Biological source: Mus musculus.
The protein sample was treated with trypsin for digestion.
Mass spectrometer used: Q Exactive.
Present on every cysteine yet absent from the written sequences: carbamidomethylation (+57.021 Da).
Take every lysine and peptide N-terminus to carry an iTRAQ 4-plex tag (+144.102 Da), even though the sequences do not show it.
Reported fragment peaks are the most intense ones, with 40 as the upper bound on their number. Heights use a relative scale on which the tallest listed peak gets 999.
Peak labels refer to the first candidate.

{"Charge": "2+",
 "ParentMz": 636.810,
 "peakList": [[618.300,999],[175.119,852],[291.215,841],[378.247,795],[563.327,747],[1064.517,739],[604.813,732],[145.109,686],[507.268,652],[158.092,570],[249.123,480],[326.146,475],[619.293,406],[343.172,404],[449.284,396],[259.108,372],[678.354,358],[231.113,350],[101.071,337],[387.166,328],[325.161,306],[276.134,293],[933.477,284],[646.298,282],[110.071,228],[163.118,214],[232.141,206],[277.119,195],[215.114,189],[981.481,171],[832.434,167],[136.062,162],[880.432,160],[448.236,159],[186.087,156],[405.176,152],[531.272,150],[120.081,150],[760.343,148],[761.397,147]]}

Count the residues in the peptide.
Residue count: 9.

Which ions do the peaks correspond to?
291.22 -> y1; 378.25 -> y2; 449.28 -> y3; 563.33 -> y4; 678.35 -> y5; 880.43 -> y7; 981.48 -> y8; 531.27 -> b4-CH4SO; 646.30 -> b5-CH4SO; 760.34 -> b6-CH4SO; 604.81 -> parent-CH4SO^2; 145.11 -> cleaved tag

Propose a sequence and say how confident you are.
{"M(ox)TAMDNASK": "confident, 98%"}

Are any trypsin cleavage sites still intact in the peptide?
Missed sites: 0.

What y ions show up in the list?
y1, y2, y3, y4, y5, y7 and y8.

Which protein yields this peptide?
ATP synthase F(1) complex subunit gamma, mitochondrial (Atp5f1c, Q91VR2), residues 254 to 262.